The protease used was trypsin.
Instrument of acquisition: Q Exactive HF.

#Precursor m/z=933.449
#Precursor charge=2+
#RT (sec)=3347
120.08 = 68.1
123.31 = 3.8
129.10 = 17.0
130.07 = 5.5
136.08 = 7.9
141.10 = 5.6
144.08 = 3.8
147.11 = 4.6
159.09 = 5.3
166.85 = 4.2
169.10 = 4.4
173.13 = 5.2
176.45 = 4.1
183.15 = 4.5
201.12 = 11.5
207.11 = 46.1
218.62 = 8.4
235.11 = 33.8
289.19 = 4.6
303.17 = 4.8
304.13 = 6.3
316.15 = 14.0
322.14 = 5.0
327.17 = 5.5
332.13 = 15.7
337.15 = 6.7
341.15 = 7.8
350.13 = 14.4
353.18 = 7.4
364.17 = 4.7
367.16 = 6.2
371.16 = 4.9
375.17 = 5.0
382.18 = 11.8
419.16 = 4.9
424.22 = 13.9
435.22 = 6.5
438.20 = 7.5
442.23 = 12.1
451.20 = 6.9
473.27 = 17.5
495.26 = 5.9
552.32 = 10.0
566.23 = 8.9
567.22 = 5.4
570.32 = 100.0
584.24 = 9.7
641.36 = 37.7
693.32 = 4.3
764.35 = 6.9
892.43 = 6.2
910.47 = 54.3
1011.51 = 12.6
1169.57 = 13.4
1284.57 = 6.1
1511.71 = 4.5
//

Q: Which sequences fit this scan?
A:
1. SFFSDISATPGDAPPSAAK (confidence 99%)

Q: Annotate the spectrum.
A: 570.32 is y6 | 120.08 is Imm-F | 910.47 is y10 | 207.11 is a2 | 641.36 is y7 | 235.11 is b2 | 473.27 is y5 | 129.10 is y1-H2O | 332.13 is FSD-H2O internal | 350.13 is FSD internal | 316.15 is SDI internal | 424.22 is PPSAA internal | 1169.57 is y13 | 1011.51 is y11 | 382.18 is b3 | 201.12 is y2-NH3 | 552.32 is y6-H2O | 584.24 is b5 | 566.23 is b5-H2O | 341.15 is PGDA internal | 353.18 is APPS internal | 451.20 is b4-H2O | 141.10 is AP-CO internal | 327.17 is ATPG internal | 364.17 is b3-H2O | 289.19 is y3 | 147.11 is y1 | 169.10 is AP internal

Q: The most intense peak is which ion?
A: Identity of m/z 570.32: y6 - the last 6 residues (PPSAAK), charge 1+.